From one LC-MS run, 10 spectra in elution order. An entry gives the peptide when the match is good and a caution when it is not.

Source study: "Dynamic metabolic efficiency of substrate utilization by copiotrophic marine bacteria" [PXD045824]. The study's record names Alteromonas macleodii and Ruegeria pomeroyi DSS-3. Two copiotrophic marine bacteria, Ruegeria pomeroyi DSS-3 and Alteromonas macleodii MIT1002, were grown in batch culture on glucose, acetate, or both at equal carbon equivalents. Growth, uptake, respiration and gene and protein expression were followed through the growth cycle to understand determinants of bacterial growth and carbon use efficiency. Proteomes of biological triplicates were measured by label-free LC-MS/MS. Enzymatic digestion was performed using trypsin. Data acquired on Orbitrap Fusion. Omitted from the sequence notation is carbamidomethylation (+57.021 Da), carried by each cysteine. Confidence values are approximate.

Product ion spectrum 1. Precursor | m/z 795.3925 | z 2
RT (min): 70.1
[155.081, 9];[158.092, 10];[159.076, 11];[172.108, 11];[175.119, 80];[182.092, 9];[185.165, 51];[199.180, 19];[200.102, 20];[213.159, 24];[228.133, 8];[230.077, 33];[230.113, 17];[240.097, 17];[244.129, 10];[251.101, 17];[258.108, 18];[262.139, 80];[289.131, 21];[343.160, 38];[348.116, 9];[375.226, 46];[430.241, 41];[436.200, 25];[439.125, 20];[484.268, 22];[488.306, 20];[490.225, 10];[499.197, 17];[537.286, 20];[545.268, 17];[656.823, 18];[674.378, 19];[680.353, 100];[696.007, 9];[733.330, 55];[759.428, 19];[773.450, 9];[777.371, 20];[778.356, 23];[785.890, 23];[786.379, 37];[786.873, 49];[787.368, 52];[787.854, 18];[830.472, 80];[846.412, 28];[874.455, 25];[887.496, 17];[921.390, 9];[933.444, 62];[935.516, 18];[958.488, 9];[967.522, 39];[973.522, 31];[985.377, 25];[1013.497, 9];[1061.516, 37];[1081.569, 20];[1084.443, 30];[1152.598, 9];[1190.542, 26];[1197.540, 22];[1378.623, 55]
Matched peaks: a2 172.108, b2-H2O 182.092, b2 200.102, internal-GAV 228.133, y2-H2O 244.129, y2 262.139, y3 375.226, y4 488.306, b5-H2O 499.197, precursor-H2O(2+) 785.890, precursor-NH3(2+) 786.379, y9 935.516, b10-NH3 985.377, b11-NH3 1084.443, b12-NH3 1197.540
Candidates, best first:
#1 QAMADHGYGAVLIDK at M+1 (0.85)
Share of listed intensity explained: 21%
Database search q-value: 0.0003
From protein: Renal dipeptidase family protein (SPO1542, Q5LT72)
Observed mass: 1588.770 Da (M+1 peak)

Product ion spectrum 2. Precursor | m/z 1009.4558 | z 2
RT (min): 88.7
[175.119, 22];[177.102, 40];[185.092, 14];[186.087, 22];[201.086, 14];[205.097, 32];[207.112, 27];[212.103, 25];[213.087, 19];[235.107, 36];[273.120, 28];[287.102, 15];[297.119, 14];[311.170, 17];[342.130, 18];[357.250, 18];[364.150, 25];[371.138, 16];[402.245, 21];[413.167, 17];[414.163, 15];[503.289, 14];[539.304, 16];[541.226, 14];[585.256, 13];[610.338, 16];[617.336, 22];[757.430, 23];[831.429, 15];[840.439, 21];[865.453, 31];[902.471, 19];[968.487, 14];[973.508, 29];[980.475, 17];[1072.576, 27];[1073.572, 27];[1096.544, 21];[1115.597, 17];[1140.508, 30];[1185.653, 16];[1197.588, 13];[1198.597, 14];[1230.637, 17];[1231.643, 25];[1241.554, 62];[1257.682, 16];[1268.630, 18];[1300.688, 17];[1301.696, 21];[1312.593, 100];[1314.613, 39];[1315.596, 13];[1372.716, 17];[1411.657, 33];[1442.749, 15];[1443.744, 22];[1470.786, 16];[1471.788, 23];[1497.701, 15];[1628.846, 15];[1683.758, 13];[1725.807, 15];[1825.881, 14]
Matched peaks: a2 177.102, b2 205.097, internal-SGQ 273.120, internal-FES 364.150, y3 402.245, y4 503.289, y5 617.336, y7 865.453, y8 980.475, y9 1140.508, y10 1241.554, y11 1312.593, y12 1411.657, y15 1683.758
Candidates, best first:
#1 GFESGQVATCDTFNTNRL at M+1 (0.99)
Share of listed intensity explained: 33%
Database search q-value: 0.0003
From protein: Zinc metallopeptidase, putative (SPO3546, Q5LML7)
Observed mass: 2016.897 Da (M+1 peak)

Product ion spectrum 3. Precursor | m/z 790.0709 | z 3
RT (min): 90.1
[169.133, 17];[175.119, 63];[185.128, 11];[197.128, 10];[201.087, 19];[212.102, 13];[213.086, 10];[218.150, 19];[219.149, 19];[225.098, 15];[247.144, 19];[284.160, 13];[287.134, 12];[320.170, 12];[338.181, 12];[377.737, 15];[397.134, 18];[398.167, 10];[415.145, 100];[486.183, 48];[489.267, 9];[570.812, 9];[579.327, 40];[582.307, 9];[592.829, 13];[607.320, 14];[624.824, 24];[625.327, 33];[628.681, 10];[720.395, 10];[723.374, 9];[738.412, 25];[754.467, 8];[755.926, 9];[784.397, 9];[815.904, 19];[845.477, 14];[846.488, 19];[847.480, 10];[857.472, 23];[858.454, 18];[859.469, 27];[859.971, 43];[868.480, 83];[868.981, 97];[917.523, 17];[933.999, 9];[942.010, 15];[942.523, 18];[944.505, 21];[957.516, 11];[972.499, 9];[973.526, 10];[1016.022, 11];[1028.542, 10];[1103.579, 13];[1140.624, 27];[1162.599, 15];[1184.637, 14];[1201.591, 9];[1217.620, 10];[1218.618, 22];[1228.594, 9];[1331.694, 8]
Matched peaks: y2 218.150, internal-PVS 284.160, b3-H2O 320.170, b3 338.181, y5 489.267, y12(2+) 570.812, b6-H2O 607.320, b6 625.327, y22(3+) 723.374, b7 738.412, precursor-NH3(3+) 784.397, y17(2+) 815.904, y9 857.472, y10 944.505, y20(2+) 972.499, y21(2+) 1016.022, y12 1140.624, b12 1228.594
Candidates, best first:
#1 ISHSSLLPDGQAPVSPSAIAAEAK + a sodium ion in place of a proton (+21.982 Da) (site open) (0.40)
Observed mass: 2367.191 Da

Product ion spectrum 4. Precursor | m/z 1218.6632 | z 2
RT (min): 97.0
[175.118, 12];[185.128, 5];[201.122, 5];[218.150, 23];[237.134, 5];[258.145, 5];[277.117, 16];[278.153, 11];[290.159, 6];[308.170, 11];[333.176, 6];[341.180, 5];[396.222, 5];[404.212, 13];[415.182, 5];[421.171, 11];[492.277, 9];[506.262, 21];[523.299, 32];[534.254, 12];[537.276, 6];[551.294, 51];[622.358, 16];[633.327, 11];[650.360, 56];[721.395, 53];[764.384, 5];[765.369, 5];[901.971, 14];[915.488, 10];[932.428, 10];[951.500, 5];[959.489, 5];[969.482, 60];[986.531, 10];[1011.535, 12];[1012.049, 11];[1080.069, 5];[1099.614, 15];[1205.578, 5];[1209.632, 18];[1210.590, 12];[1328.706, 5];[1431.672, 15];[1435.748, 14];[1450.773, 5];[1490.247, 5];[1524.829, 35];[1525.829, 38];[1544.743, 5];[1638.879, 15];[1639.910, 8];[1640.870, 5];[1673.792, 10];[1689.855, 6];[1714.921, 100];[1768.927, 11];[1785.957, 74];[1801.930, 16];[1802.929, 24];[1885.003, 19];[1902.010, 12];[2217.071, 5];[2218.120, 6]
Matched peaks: y1 175.118, b2 185.128, internal-HV 237.134, internal-AHV 308.170, b5-H2O 396.222, a6 523.299, b6 551.294, b7 650.360, b8 721.395, y9 915.488, y10 986.531, y19(2+) 1011.535, y11 1099.614, b12-H2O 1205.578, precursor-NH3(2+) 1209.632, y16 1714.921, y17-NH3 1768.927, y17 1785.957, y18 1885.003
Candidates, best first:
#1 ALASAHVAPYNQILASQGQGGLLR at M+1 (0.90)
Share of listed intensity explained: 48%
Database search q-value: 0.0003
From protein: Peptidoglycan binding-like domain-containing protein (SPO2746, Q5LPV3)
Observed mass: 2435.312 Da (M+1 peak)

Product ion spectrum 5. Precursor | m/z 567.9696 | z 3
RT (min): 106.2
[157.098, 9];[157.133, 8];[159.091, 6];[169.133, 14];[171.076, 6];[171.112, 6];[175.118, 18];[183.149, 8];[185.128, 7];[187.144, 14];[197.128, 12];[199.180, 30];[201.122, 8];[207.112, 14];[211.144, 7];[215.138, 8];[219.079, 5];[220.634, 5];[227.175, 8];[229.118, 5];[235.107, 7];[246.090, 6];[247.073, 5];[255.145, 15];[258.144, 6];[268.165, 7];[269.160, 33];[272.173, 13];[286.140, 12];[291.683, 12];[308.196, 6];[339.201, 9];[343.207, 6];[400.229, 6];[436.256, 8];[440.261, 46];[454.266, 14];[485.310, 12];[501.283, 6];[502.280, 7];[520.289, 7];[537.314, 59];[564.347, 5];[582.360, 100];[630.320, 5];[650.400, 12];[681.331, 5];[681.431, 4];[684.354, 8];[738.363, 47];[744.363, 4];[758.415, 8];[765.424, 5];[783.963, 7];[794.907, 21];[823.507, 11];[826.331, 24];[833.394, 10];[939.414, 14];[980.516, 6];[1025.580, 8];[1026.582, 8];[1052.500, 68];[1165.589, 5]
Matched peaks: internal-LG 171.112, y1 175.118, internal-IP-CO 183.149, a2 199.180, internal-DI-CO 201.122, internal-IP 211.144, y4(2+) 220.634, b2 227.175, internal-DI 229.118, y2-NH3 255.145, y5(2+) 269.160, y2 272.173, internal-IPP 308.196, y3 343.207, y4 440.261, y5-NH3 520.289, y5 537.314, y6 650.400, y13(2+) 738.363, y7 765.424, y14(2+) 794.907, b9 1052.500, b10 1165.589
Candidates, best first:
#1 ILGQFNLEDIPPAPR plus a sodium ion in place of a proton (+21.982 Da), site not determined (0.90)
From protein: Chaperone protein DnaK (dnaK, Q5LWJ6)
Observed mass: 1700.887 Da

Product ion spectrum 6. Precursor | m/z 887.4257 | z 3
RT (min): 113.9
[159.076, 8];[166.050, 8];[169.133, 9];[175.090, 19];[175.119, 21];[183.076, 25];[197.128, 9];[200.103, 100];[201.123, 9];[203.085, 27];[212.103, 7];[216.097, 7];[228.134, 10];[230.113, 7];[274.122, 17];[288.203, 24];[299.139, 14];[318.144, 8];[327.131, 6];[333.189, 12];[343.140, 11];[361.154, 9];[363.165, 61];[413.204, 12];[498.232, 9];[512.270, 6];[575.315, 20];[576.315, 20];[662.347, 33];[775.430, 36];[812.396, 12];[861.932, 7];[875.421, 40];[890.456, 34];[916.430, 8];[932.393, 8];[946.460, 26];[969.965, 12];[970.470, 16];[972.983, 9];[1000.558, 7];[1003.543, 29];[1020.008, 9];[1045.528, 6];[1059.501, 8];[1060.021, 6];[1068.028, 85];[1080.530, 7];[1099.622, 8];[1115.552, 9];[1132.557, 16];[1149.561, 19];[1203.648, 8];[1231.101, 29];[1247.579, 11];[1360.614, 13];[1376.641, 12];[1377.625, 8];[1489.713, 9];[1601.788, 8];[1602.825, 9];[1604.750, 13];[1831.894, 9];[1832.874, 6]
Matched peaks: internal-GT 159.076, internal-PV-CO 169.133, y1 175.119, b2-NH3 183.076, internal-PV 197.128, b2 200.103, internal-TV 201.123, y2 288.203, internal-YY-CO 299.139, internal-YY 327.131, b3 363.165, internal-PVSE 413.204, internal-PVSEV 512.270, y5 575.315, y6 662.347, y7 775.430, y15(2+) 812.396, y16(2+) 861.932, y8 890.456, y18(2+) 969.965, y18(2+) isotope 970.470, y9 1003.543, y20(2+) 1068.028, y21(2+) 1149.561, y11 1203.648, y22(2+) 1231.101
Candidates, best first:
#1 AQYYPVSEVPEGDTVLDISGTELR with a sodium ion in place of a proton (+21.982 Da) (unlocalised) (0.90)
From protein: Adenylyl-sulfate kinase (sat, Q5LV02)
Observed mass: 2659.255 Da

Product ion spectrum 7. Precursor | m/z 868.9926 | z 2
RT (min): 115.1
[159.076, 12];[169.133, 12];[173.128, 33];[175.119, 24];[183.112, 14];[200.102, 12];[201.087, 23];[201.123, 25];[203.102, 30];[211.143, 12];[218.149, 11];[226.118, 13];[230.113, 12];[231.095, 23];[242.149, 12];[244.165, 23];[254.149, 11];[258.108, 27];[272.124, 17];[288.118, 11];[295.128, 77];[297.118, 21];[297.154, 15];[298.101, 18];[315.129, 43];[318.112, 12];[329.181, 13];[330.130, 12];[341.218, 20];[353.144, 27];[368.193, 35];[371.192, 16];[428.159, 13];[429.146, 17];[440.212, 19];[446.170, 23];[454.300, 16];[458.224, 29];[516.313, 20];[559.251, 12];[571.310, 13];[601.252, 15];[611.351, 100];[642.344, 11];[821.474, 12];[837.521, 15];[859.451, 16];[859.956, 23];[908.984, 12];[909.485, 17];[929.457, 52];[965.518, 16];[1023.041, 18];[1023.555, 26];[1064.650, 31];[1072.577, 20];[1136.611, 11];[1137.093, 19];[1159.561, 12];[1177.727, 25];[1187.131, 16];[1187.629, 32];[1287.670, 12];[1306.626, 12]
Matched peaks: b2 200.102, internal-PGA 226.118, internal-IGA 242.149, y2 244.165, b3-H2O 297.118, internal-PGAA 297.154, b3-NH3 298.101, b3 315.129, internal-ADM 318.112, internal-IGAV 341.218, internal-PGAAA 368.193, b4-H2O 428.159, b4-NH3 429.146, b4 446.170, b5 559.251, y7 611.351, y9 837.521, y12 1064.650, y13 1177.727
Candidates, best first:
#1 QADMIIGAVLIPGAAAPK at M+1 (0.90)
Share of listed intensity explained: 34%
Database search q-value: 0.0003
From protein: Alanine dehydrogenase (ald, Q5LX18)
Observed mass: 1735.971 Da (M+1 peak)

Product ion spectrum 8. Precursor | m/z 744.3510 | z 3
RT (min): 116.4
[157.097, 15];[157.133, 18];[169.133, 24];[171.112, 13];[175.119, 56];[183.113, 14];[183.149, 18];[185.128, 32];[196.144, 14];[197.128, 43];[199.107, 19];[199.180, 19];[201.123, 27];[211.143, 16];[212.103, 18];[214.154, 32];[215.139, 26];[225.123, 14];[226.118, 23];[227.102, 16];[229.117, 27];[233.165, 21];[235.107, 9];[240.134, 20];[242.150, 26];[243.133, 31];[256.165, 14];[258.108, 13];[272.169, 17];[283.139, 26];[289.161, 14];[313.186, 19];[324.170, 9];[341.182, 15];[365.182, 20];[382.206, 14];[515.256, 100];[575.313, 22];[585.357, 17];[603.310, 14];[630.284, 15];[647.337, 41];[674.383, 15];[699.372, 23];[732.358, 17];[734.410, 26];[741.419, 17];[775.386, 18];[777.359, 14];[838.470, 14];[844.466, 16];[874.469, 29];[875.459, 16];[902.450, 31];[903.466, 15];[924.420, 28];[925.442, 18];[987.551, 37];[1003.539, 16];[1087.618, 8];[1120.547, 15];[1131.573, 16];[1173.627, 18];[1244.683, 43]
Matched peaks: b2 157.097, y1 175.119, b3-H2O 240.134, y3 289.161, b4-H2O 341.182, y5 515.256, y6 630.284, y7 777.359, y8 924.420, y10 1120.547
Candidates, best first:
#1 GVTTYCEVVTPVFFDPEGGR at M+1 (0.90)
Share of listed intensity explained: 21%
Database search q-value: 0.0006
From protein: Sarcosine oxidase, alpha subunit family (SPO1746, Q5LSM1)
Observed mass: 2230.031 Da (M+1 peak)

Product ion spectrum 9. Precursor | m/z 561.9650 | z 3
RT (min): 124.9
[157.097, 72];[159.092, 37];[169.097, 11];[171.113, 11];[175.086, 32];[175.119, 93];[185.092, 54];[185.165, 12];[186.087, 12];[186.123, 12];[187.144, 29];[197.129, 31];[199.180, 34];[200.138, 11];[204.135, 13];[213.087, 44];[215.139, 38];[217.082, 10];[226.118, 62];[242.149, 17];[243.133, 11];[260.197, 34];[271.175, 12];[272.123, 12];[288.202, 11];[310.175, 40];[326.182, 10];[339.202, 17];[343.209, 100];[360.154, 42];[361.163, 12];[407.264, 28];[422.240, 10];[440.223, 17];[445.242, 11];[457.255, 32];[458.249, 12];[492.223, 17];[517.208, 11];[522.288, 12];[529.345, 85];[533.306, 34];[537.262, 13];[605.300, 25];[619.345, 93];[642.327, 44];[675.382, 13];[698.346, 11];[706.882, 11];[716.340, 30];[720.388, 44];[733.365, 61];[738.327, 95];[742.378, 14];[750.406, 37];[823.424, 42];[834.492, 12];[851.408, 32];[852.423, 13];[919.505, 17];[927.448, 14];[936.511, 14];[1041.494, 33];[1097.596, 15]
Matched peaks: a2 157.097, b2 185.092, y3(2+) 204.135, y2 260.197, b3 272.123, y5(2+) 310.175, internal-PDF 360.154, y3 407.264, y4 522.288, y5 619.345, y12(2+) 706.882, y6 720.388, b7 738.327, y13(2+) 750.406, b8 851.408, y9 1097.596
Candidates, best first:
#1 SPSTTIEILTPDFLK and a sodium ion in place of a proton (+21.982 Da), position not fixed by the fragments (0.90)
From protein: Lipoyl synthase (lipA, Q5LRM3)
Observed mass: 1682.873 Da

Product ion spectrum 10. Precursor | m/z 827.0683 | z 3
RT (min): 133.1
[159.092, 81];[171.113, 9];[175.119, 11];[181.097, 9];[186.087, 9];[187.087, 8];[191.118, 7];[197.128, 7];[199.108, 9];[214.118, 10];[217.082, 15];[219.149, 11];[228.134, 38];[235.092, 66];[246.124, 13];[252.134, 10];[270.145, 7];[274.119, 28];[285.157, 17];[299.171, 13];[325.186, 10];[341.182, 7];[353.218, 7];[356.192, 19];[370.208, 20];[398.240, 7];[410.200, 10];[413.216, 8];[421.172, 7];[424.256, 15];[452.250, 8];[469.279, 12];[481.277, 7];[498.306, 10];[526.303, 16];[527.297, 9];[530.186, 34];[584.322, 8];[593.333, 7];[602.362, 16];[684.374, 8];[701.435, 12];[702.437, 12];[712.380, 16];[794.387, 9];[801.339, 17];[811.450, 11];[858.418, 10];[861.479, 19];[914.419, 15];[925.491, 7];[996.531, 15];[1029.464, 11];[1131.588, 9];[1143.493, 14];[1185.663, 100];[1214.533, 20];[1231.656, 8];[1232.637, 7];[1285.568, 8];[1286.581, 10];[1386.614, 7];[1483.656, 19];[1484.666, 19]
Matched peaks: none made
Candidates, best first: unidentified
Observed mass: 2478.183 Da